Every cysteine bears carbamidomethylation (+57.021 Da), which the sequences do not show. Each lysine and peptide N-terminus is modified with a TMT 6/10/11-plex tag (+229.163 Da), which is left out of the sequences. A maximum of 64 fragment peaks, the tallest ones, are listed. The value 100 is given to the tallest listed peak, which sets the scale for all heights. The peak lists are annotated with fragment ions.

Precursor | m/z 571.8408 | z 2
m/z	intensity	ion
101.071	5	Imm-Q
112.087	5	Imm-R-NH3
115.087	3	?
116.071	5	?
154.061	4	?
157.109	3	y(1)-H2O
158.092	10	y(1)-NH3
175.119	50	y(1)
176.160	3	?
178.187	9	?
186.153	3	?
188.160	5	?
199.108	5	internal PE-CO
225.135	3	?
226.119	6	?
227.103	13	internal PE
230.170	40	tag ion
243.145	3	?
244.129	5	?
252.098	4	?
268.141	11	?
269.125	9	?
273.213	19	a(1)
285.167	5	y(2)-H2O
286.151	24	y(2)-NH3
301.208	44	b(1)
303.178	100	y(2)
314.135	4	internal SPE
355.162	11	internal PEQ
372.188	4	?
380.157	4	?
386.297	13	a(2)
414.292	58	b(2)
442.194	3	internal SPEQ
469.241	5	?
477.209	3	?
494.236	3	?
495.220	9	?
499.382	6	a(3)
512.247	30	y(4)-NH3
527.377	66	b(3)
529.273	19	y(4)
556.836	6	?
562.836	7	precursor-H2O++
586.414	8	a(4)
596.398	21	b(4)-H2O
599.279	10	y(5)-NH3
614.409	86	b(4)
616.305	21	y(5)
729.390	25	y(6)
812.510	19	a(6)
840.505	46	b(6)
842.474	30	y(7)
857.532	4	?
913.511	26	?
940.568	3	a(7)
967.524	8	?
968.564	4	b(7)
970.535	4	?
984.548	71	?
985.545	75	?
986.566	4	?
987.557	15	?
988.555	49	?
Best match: ALLSPEQR, secure
PTMs: only the fixed ones | Monoisotopic mass: 1141.6658 Da | Error: +1.1 ppm | Share of listed intensity explained: 69% | Bonds covered: 6 of 7 | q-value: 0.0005 | From protein: ADP-ribosyl cyclase/cyclic ADP-ribose hydrolase 2 (BST1, Q10588) | Location: 56-63 | Organism: Homo sapiens

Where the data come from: This sample is of Homo sapiens origin. Protein cleavage by trypsin. Instrument = Q Exactive; fragmentation = HCD.